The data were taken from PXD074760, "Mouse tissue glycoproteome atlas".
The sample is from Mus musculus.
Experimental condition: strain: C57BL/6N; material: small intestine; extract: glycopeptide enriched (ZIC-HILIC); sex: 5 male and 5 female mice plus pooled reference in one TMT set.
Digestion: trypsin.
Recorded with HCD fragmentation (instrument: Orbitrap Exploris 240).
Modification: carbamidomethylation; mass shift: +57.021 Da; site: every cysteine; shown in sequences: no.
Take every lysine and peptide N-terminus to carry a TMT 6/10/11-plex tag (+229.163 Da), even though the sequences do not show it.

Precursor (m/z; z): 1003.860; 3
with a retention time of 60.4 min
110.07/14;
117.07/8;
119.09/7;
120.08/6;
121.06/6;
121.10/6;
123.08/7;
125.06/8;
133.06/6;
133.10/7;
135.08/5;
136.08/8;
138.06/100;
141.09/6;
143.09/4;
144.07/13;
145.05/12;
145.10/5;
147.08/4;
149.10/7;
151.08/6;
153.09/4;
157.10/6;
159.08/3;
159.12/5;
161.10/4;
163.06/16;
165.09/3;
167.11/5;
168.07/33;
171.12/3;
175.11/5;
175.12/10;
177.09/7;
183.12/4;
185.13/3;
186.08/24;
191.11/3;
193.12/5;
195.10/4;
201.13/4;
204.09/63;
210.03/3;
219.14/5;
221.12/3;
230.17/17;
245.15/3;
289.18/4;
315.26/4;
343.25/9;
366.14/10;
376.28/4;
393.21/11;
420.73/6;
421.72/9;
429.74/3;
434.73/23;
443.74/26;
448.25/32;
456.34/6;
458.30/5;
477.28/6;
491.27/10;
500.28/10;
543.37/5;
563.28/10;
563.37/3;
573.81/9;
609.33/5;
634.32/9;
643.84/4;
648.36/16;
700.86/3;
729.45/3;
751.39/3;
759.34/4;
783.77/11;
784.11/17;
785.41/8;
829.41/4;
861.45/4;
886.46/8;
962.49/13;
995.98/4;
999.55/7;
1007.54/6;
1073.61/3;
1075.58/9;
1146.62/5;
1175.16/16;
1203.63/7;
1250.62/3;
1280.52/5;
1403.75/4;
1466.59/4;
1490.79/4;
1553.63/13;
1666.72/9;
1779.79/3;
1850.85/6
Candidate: FAAEHTIFASNTSSLQITNIAN(deam)ATTR, secure
Bond coverage: 16 of 25
Species: Mus musculus
Peaks accounted for:
  110.07 immonium H
  120.08 immonium F
  175.12 y1
  230.17 cleaved tag
  393.21 b5²⁺
  434.73 b6-H2O²⁺
  443.74 b6²⁺
  448.25 y4
  491.27 b7-H2O²⁺
  500.28 b7²⁺
  563.28 y5
  573.81 b8²⁺
  609.33 b9²⁺
  634.32 y6
  643.84 b10-H2O²⁺
  648.36 b4
  700.86 b11-H2O²⁺
  751.39 b12-H2O²⁺
  785.41 b5
  861.45 y8
  886.46 b6
  962.49 y9
  999.55 b7
  1075.58 y10
  1146.62 b8
  1203.63 y11
  1403.75 y13
  1490.79 y14